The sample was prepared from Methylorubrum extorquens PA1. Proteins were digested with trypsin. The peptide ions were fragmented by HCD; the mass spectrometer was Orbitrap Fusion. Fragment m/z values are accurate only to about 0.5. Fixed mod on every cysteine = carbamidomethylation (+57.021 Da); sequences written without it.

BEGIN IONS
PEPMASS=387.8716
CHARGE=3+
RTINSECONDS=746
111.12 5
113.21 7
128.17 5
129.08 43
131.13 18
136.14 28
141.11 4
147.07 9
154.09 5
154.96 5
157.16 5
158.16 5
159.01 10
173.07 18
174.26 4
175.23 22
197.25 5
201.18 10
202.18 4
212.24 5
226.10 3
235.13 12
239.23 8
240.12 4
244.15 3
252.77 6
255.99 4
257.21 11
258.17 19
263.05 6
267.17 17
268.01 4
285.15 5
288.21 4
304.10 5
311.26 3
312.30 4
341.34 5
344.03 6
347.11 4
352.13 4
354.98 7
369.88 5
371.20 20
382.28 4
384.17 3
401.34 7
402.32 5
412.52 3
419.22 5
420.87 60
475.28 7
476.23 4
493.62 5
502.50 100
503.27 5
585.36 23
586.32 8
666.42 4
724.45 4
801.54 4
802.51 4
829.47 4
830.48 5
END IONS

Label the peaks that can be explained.
131.13 (a2), 136.14 (Y immonium), 141.11 (b2-H2O), 159.01 (b2), 175.23 (y1), 201.18 (y3^2+), 371.20 (y6^2+), 401.34 (y3), 420.87 (y7^2+), 502.50 (y8^2+), 585.36 (y5), 586.32 (y5 13C)

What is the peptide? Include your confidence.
{"GTYVRPSPER": "99%"}

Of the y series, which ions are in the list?
y1, y3, y5, y6, y7 and y8.

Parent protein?
Exopolysaccharide biosynthesis protein (BK022_16795, A0A1S1NYF2), residues 158 to 167 (not unique: other genes encoding it, 1).

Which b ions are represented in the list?
b2.